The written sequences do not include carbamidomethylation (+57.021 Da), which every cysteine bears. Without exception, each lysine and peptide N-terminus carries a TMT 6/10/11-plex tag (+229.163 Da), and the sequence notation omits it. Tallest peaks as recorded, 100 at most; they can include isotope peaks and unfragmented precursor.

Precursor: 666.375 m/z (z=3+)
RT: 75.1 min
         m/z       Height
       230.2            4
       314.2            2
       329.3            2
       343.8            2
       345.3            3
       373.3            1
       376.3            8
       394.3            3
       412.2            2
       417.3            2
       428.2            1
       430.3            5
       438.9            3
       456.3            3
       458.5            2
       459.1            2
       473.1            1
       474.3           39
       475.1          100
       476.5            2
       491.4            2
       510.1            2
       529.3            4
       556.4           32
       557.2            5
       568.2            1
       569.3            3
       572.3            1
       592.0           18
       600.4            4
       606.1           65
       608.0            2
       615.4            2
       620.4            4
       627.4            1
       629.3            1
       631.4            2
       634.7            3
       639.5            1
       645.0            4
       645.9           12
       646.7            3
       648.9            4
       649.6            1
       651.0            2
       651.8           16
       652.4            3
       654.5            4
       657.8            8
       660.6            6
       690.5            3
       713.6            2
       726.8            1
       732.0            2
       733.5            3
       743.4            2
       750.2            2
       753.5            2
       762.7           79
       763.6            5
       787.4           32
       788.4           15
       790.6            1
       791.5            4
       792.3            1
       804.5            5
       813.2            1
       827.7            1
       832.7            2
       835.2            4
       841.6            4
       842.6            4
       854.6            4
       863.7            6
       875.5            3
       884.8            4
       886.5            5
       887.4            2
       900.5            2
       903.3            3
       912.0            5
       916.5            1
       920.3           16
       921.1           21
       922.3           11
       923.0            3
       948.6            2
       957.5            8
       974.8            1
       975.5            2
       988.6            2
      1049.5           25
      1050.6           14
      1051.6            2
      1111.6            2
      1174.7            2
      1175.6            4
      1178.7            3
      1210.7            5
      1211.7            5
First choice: VKFDYVPTDTTPR - 99%
Modified residues: only the fixed ones
Share of listed intensity explained: 60%
Bonds covered: 7 of 12
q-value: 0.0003
From protein: ATPase MORC2 (MORC2, Q9Y6X9)
Protein's organism: Homo sapiens
Peak identities:
mz,ion
394.3,y7++
456.3,y4-H2O
474.3,y4
475.1,b4++
556.4,b5++
606.1,b6++
645.9,b7-NH3++ or b7-H2O++
654.5,b7++
690.5,y6
762.7,b9++
787.4,y7
788.4,y7 isotope
863.7,b11++
886.5,y8
887.4,y8 isotope
912.0,b12++
1049.5,y9
1050.6,y9 isotope
1210.7,b6

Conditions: The sample was obtained from Homo sapiens. Recorded for this sample: fraction: 18. Digested with trypsin. Acquisition details: instrument Orbitrap Fusion Lumos, fragmentation CID. Low-resolution MS/MS; allow 0.5 m/z on fragment masses.